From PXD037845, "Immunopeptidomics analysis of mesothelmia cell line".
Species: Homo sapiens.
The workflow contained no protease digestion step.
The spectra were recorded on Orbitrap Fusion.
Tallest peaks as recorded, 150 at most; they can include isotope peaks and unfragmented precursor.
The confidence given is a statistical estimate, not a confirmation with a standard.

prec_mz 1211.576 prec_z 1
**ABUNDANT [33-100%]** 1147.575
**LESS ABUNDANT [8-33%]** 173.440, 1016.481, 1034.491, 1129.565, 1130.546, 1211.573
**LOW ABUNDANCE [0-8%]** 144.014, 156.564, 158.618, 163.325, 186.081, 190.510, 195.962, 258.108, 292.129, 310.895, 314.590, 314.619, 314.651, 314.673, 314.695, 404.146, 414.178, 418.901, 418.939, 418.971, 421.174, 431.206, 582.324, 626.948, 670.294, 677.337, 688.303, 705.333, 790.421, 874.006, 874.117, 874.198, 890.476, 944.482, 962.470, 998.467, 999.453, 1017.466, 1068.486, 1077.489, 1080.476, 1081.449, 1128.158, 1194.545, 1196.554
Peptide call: QEYQRLM[+15.9949]DI (0.90)
Molecular formula: C51H82N14O18S
Intensity explained: 57%
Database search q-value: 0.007
Taxon: Homo sapiens
Residues whose order the peaks leave open: Q1-E2, Q4-R5, L6-D8
Annotation: 1147.575 (p-CH4SO) | 1016.481 (b8-CH4SO) | 1211.573 (p) | 890.476 (y7-CH4SO) | 705.333 (b5) | 1080.476 (b8) | 677.337 (a5) | 1194.545 (p-NH3) | 688.303 (b5-NH3) | 421.174 (b3) | 258.108 (b2)